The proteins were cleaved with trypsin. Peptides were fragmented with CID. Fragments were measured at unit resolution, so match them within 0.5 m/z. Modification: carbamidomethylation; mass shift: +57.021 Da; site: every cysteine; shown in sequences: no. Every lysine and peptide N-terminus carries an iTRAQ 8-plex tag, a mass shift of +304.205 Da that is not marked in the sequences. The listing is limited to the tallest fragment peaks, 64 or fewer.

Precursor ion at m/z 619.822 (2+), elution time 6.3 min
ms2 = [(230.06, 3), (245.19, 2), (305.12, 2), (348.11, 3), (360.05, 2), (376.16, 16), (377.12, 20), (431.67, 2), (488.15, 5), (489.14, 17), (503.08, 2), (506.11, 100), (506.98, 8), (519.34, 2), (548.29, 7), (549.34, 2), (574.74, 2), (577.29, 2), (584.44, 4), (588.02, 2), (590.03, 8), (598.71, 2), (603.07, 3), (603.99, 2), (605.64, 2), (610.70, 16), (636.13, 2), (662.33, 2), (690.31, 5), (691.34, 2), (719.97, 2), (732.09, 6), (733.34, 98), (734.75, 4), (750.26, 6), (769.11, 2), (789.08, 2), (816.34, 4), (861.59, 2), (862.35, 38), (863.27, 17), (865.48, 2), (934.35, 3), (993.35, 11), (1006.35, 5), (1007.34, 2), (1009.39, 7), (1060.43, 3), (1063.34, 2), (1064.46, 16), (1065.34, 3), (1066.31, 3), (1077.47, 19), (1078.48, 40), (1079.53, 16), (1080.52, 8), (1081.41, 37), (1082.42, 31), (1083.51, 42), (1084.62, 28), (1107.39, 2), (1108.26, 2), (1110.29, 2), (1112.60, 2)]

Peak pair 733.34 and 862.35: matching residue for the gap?
A difference of 129.01 is observed; it matches glutamate (E), residue mass 129.04.

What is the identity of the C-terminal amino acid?
Arginine [R].

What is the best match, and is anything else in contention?
AIEDEMAR, probability 0.99

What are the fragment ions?
a1 = 348.11, y3-NH3 = 360.05, b1 = 376.16, y3 = 377.12, y4-H2O = 488.15, y4-NH3 or b2 = 489.14, y4 = 506.11, y4 isotope = 506.98, parent-H2O²⁺ = 610.70, b4 = 733.34, y6 = 750.26, b5 = 862.35, y7 = 863.27, b6 = 993.35, b7 = 1064.46, b7 isotope = 1065.34

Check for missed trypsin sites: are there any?
No, none.

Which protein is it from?
Ribosome-interacting GTPase 1 (RBG1, P39729), residues 10 to 17.